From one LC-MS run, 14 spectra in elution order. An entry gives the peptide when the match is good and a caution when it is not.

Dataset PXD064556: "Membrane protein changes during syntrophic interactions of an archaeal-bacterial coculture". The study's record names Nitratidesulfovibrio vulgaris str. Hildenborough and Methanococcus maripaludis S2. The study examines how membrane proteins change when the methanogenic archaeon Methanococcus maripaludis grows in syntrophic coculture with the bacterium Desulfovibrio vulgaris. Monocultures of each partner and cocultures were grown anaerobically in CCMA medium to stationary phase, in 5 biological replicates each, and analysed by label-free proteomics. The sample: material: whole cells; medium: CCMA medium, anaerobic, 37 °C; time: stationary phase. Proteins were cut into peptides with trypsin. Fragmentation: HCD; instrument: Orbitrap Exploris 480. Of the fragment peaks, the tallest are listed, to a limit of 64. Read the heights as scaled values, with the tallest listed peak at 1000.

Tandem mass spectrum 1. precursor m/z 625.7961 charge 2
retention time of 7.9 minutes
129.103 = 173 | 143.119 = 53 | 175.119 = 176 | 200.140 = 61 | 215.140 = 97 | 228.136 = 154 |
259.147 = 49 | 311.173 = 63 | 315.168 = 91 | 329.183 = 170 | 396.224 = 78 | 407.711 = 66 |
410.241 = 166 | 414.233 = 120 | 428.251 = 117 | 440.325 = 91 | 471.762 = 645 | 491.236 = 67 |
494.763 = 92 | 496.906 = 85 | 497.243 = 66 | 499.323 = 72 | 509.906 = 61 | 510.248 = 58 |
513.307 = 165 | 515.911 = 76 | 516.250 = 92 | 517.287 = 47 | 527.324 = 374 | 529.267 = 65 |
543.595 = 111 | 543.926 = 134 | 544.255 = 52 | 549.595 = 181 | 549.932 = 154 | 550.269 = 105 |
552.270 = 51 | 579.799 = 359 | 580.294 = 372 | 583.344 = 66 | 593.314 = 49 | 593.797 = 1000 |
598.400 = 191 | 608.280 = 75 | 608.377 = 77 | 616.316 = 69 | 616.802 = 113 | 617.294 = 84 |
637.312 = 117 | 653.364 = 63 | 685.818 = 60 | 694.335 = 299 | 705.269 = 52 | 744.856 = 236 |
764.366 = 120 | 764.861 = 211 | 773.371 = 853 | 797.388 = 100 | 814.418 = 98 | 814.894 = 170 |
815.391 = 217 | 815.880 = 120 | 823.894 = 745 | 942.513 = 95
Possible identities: none found
Measured neutral mass: 1249.578 Da

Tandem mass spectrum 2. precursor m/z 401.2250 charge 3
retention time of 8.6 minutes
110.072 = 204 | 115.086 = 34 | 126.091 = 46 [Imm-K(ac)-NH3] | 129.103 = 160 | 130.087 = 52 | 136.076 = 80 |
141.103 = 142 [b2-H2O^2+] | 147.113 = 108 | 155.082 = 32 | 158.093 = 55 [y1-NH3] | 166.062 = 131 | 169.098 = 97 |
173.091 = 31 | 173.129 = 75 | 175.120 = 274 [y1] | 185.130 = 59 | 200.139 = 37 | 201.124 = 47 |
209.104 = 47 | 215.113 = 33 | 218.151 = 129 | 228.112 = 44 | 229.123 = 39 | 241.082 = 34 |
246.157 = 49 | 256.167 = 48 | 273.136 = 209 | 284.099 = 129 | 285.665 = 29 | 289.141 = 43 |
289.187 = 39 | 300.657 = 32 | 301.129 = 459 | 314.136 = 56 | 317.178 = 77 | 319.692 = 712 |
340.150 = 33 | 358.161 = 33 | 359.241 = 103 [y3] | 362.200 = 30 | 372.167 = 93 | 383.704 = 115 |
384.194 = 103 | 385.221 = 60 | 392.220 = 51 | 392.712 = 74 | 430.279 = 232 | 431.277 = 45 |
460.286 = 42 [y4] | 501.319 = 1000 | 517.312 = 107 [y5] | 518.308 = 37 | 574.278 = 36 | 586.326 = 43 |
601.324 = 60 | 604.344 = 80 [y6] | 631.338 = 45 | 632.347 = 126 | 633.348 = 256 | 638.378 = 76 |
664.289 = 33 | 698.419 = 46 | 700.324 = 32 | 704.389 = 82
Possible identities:
- KK(+42.01)DSPSGTALR | low, 55%
- K(+42.01)KDSPSGTALR | very low, 30%
Measured neutral mass: 1200.653 Da

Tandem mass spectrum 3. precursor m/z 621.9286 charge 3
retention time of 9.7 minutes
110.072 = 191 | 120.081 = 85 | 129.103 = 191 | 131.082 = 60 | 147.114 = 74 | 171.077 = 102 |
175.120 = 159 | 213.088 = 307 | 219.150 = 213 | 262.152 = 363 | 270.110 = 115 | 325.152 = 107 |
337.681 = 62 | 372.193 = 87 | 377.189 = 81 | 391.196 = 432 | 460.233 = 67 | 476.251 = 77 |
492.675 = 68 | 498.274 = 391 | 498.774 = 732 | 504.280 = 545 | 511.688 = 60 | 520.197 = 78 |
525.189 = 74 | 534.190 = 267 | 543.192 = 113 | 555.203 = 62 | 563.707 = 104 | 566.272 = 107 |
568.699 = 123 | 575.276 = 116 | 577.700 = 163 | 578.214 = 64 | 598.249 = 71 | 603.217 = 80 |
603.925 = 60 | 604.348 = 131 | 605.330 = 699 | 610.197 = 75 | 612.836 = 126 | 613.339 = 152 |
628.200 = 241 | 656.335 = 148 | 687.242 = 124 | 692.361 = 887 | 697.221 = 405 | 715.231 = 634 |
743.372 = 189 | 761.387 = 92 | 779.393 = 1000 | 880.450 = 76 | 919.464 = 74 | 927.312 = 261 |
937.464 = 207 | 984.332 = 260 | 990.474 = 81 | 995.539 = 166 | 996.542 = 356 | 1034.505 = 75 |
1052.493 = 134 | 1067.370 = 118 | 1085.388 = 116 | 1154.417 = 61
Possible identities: none found
Measured neutral mass: 1862.764 Da

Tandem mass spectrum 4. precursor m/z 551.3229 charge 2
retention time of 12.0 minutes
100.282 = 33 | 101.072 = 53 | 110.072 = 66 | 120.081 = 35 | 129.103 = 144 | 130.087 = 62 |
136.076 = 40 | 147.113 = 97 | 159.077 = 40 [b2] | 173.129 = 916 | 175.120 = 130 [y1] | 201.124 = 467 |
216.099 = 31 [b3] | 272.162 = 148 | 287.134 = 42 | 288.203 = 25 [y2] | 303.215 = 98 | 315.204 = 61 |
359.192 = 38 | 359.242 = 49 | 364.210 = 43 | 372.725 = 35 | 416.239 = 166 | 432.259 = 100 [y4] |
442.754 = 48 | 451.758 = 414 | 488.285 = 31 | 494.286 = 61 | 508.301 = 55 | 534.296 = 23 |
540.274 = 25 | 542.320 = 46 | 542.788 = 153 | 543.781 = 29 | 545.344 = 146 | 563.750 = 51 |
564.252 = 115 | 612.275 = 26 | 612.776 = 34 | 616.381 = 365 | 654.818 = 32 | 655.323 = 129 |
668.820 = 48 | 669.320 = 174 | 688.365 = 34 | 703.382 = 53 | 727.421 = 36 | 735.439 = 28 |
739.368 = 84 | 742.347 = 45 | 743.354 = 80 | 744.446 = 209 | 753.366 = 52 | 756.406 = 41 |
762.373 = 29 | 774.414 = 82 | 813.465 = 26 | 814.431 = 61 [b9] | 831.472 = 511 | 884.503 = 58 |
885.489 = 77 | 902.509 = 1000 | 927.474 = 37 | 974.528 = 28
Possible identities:
- GTGRARAGSIR | low, 55%
Measured neutral mass: 1100.631 Da

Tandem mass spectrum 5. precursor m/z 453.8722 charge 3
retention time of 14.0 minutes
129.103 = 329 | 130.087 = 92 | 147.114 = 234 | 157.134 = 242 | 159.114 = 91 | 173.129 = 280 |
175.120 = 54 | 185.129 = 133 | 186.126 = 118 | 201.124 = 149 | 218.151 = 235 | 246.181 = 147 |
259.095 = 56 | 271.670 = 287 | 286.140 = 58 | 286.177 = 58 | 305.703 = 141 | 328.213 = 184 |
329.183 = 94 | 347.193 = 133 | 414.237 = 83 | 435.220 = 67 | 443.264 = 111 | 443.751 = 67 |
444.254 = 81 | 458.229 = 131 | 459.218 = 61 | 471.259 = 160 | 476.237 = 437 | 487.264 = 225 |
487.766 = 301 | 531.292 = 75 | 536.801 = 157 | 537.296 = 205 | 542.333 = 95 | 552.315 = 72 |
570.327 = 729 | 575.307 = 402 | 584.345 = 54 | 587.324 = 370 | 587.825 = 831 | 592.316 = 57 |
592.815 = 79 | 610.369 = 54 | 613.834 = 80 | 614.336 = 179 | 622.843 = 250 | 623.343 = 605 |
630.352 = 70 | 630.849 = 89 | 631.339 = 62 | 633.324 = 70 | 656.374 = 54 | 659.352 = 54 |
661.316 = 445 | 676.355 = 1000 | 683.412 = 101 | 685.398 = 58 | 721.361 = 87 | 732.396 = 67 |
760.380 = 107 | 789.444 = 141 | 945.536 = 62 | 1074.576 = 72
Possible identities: no peptide assigned
Measured neutral mass: 1358.595 Da
Several fragments fit a peptide of similar m/z: VGKEGVITVEEAK, 3+, precursor 453.59. Ions: 147.114 is y1; 218.151 is y2; 347.193 is y3; 414.237 is b4; 471.259 is b5; 476.237 is y4; 570.327 is b6; 575.307 is y5; 676.355 is y6; 683.412 is b7

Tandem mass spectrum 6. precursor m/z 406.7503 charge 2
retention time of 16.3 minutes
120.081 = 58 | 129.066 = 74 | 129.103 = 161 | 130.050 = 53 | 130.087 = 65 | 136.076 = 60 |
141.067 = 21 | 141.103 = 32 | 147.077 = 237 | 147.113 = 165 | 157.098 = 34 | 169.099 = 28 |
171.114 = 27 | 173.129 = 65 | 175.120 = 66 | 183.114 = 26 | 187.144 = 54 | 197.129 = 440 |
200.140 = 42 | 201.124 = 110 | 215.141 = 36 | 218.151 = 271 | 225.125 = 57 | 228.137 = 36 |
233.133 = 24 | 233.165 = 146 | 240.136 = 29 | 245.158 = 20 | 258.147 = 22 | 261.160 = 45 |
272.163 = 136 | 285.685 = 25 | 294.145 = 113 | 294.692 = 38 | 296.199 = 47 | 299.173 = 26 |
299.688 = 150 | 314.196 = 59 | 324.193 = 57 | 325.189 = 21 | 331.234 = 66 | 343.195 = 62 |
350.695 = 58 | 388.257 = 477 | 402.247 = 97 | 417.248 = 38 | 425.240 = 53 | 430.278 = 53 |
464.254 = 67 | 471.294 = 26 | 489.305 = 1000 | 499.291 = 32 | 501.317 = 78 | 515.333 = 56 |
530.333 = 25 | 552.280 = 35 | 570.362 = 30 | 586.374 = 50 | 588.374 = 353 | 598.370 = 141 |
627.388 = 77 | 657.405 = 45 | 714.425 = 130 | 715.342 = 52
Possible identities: no confident match
Measured neutral mass: 811.486 Da

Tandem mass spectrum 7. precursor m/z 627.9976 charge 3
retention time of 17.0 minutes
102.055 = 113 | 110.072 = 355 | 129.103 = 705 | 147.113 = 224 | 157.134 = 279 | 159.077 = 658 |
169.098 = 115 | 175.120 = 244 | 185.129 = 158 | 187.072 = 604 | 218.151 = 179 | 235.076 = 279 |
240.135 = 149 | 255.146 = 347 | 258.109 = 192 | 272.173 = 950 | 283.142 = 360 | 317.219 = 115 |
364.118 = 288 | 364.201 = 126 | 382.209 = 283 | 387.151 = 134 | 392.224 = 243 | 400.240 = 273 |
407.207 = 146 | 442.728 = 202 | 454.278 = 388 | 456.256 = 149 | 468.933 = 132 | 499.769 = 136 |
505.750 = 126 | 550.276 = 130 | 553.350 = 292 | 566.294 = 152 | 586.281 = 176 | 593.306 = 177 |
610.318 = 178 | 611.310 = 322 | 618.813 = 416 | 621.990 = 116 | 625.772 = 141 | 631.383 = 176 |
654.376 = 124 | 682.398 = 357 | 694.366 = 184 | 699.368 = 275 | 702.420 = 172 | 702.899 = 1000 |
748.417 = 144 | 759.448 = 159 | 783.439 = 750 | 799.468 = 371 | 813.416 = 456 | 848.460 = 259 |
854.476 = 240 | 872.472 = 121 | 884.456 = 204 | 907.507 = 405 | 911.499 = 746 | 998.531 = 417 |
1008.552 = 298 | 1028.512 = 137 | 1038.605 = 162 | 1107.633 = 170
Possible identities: not identified
Measured neutral mass: 1880.971 Da

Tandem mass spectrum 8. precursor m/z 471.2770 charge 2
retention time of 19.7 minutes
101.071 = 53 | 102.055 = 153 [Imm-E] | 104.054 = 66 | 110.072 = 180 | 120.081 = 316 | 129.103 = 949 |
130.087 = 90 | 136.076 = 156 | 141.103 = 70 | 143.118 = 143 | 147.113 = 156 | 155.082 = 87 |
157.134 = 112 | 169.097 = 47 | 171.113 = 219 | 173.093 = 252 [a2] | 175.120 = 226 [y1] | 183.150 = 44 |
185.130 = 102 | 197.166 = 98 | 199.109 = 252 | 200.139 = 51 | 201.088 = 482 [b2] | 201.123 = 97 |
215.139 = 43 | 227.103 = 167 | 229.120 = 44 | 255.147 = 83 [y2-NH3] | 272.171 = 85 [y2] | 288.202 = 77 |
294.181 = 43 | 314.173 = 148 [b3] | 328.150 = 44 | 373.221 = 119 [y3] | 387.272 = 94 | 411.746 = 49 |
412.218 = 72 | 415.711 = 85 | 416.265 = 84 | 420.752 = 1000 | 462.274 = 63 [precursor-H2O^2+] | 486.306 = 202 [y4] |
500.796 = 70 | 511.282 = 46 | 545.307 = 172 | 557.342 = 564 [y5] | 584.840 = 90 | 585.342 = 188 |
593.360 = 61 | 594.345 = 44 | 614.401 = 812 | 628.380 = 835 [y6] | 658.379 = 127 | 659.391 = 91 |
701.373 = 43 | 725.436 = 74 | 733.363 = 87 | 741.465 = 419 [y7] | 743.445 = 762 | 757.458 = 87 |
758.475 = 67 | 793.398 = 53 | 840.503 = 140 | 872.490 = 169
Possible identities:
- AEIAALTPR | high, 90%
Measured neutral mass: 940.539 Da
Probable co-eluting peptide: KIPAKDVIEAVAR, 3+, precursor 470.62. Ions: 416.265 is y4; 545.307 is y5; 757.458 is y7; 872.490 is y8

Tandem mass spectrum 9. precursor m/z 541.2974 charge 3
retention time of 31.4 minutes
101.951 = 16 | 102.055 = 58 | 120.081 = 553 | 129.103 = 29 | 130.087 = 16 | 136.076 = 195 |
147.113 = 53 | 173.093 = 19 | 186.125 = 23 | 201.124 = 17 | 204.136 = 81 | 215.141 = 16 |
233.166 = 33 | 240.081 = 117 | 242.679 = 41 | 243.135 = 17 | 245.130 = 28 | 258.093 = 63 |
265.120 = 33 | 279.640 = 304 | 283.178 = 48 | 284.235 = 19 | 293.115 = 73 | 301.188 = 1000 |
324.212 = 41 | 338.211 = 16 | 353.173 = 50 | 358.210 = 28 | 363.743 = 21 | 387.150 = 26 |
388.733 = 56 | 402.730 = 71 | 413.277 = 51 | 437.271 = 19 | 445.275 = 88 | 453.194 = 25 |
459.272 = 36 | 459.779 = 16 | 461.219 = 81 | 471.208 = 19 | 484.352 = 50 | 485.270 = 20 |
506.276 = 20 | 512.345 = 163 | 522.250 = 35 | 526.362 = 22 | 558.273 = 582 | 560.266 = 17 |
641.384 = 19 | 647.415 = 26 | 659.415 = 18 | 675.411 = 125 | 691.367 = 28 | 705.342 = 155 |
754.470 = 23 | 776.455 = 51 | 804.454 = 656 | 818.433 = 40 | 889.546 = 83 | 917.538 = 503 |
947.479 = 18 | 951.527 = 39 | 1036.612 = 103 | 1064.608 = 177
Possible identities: unidentified
Measured neutral mass: 1620.870 Da

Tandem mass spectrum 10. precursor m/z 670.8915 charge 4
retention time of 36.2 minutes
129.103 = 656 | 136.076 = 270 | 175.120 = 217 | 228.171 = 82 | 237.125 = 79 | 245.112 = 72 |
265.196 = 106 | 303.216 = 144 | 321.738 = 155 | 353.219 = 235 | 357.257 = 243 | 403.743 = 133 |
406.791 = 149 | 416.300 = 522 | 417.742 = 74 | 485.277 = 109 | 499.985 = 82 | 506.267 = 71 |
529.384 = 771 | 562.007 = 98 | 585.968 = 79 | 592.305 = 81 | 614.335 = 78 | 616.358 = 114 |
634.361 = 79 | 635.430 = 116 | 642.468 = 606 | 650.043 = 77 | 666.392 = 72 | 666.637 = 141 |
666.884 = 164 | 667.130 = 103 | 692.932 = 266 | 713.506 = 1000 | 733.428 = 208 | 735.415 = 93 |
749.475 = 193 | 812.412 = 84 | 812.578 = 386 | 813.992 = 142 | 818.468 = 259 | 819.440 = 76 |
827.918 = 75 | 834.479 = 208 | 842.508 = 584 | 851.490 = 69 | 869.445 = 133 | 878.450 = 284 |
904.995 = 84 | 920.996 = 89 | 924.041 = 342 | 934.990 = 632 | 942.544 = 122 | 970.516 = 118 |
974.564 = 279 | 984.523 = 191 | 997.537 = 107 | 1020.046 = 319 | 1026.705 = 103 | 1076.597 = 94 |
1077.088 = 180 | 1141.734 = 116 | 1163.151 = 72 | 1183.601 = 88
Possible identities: unidentified
Measured neutral mass: 2679.537 Da

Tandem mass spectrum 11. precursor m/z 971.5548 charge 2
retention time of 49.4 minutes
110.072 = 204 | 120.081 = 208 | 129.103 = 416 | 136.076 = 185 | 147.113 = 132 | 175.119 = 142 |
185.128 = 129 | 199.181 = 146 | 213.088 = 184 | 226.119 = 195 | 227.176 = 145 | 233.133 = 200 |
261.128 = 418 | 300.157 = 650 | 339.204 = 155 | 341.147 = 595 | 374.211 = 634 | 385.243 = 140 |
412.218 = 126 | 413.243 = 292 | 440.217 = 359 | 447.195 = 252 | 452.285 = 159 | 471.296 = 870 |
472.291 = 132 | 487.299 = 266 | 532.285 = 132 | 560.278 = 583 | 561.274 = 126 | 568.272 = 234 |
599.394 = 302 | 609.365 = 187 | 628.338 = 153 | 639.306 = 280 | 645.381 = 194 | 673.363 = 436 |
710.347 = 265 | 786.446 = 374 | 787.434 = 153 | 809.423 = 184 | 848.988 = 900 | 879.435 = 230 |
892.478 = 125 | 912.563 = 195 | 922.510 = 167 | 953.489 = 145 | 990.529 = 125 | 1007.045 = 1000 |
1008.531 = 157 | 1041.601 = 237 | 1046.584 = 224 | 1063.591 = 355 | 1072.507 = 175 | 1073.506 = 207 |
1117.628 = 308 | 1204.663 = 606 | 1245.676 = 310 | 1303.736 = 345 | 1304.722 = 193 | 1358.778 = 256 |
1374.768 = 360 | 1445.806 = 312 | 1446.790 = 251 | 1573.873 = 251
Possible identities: unidentified
Measured neutral mass: 1941.095 Da
Several fragments fit a peptide of similar m/z: ADLIM(+15.99)ILLPDQVQAAVYEAEIKPNLK, 3+, precursor 971.21. Ions: 147.113 is y1; 300.157 is b3; 413.243 is b4; 471.296 is y4; 560.278 is b5; 673.363 is b6; 786.446 is b7; 1041.601 is y9; 1204.663 is y10; 1374.768 is y12; 1445.806 is y13

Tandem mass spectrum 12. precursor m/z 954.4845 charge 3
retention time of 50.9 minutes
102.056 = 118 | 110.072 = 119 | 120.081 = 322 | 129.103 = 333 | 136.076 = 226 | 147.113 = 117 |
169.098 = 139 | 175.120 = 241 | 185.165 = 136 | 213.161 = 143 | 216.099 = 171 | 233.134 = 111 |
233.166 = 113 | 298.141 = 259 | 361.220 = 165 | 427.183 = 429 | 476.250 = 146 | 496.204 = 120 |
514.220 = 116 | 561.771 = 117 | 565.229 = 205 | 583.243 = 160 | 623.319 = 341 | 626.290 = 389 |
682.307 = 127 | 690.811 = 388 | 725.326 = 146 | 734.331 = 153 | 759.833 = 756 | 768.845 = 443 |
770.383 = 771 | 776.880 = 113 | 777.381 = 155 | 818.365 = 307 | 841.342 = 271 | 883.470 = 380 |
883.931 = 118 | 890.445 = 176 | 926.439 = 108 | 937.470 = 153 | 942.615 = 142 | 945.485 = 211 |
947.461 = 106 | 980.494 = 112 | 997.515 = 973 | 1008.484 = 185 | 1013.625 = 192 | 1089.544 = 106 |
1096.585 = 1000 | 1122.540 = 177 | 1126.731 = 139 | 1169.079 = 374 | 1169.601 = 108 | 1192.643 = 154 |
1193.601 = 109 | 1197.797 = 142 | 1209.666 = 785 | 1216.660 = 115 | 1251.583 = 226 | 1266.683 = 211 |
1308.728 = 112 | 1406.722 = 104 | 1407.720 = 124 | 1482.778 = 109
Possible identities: none found
Measured neutral mass: 2860.432 Da

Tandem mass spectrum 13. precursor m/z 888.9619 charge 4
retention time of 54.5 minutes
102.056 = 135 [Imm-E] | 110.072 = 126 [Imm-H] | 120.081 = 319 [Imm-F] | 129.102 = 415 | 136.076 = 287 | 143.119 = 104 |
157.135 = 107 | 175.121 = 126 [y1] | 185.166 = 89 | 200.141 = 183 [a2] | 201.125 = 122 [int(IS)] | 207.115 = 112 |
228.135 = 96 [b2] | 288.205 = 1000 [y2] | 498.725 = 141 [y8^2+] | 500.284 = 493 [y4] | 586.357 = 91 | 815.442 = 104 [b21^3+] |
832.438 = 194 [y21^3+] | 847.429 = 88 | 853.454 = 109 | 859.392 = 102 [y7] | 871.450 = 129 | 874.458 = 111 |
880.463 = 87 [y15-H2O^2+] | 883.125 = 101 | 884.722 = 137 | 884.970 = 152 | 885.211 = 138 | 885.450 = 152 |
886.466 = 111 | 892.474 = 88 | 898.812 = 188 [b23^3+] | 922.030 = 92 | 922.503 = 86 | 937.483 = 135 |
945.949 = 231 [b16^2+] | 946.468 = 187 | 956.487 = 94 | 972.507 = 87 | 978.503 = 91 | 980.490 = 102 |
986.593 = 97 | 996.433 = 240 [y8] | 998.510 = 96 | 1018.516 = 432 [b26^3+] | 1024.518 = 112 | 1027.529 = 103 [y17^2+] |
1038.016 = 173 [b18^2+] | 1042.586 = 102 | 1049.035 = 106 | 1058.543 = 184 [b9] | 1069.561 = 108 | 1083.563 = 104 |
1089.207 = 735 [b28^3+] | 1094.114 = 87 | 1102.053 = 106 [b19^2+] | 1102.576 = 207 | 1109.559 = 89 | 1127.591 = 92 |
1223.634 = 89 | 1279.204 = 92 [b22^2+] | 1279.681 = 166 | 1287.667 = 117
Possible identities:
- NISMDILRDIGRDEFDALKQLLHDEDPDIR | high, 90%
Measured neutral mass: 3551.818 Da

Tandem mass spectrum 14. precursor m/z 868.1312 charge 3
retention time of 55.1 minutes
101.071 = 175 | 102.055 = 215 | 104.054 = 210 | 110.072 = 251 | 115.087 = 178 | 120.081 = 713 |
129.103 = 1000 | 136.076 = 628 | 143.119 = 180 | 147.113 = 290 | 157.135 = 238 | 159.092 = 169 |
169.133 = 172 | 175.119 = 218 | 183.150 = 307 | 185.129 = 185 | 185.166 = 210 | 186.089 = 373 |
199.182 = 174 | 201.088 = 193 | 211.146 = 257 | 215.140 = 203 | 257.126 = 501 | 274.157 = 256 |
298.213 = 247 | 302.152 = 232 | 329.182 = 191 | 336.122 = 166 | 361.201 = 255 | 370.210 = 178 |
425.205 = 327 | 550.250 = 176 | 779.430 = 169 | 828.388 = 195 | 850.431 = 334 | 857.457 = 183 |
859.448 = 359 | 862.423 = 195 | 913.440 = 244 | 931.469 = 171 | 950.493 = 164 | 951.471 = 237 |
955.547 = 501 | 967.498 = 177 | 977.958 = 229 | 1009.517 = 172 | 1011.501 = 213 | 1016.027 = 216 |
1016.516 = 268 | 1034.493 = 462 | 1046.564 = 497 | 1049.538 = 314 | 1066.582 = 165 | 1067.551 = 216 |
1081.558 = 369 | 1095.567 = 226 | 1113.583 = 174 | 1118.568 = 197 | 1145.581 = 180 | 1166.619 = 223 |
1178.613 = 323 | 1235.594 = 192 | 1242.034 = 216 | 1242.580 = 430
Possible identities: none found
Measured neutral mass: 2601.372 Da